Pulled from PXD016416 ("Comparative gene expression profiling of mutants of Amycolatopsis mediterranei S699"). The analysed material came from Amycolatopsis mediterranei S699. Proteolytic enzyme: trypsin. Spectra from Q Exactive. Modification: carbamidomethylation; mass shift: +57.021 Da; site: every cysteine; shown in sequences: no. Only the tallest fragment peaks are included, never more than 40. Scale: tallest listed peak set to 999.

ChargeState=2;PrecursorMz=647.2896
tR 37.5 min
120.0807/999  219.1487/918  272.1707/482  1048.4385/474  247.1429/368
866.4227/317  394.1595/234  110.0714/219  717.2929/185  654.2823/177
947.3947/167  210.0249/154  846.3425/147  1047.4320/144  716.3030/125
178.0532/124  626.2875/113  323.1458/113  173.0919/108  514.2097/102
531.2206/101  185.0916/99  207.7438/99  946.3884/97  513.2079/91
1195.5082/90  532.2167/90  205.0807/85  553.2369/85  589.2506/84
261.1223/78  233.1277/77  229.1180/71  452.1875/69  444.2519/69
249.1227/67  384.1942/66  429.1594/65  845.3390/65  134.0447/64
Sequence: VFTTEGQHPYD (0.99)
Modified residues: none
Chemical formula: C58H80N14O20
Calculated monoisotopic mass: 1292.5673 Da
Protein match: Vitamin B12-dependent ribonucleotide reductase (RAM_12180, A0A9R0NUM4)
Protein positions: 28-38
Neutral mass: 1292.565 Da
Order not fixed by the main ion series: V1-F2, G6-Q7, P9-Y10
Explained peaks: y1 134.0447 | y3 394.1595 | y4 531.2206 | y6 716.3030 | y7 845.3390 | y8 946.3884 | y9 1047.4320 | b2 247.1429 | y4-H2O 513.2079 | a2 219.1487 | internal-PY-CO 233.1277 | internal-FT 249.1227 | internal-PY 261.1223 | internal-GQH 323.1458 | internal-EGQH 452.1875 | H immonium 110.0714 | F immonium 120.0807